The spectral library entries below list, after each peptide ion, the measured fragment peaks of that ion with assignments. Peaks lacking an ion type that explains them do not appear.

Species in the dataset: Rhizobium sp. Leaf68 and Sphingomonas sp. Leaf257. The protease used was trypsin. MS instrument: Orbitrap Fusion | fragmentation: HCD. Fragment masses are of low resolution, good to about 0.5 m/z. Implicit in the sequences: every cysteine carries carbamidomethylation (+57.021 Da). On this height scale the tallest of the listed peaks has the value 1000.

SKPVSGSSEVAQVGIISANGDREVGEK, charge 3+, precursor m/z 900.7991
```
(129.04 227) y1-H2O
(147.13 20) y1
(216.17 111) b2
(333.21 34) y3
(432.20 29) y4
(637.87 30) y12^2
(717.42 31) y6
(723.02 44) y14^2
(772.59 27) y15^2
(823.35 151) y25-H2O^3
(829.39 1000) y25^3
(836.61 33) y16^2
(872.12 124) y17^2 or y26^3
(894.92 23) parent-H2O^3
(921.77 78) y18^2
(986.14 47) y19^2
(1029.74 89) y20^2 or b11
(1073.27 61) y21^2
(1101.74 123) y22^2
(1145.29 143) y23^2
(1194.68 21) y24^2
(1243.30 77) y25^2
```
Confidence in the match: confident

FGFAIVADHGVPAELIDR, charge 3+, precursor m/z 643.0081
```
(120.10 1000) Imm-F
(175.09 178) y1
(177.07 106) a2
(205.07 192) b2
(352.12 202) b3
(395.24 86) a4
(407.36 182) y7^2
(423.23 113) b4
(480.17 119) b9^2
(516.30 107) y4
(554.06 173) y10^2
(645.44 148) y5
(646.69 110) y12^2
(696.54 329) y13^2
(716.45 74) y6
(752.87 203) y14^2
(779.58 58) y15-H2O^2
(788.59 346) y15^2
(813.50 674) y7
(814.47 226) y7 isotope
(862.22 149) y16^2
(890.67 189) y17^2
(912.63 60) y8
(969.52 237) y9
(970.56 91) y9 isotope
```
Confidence in the match: confident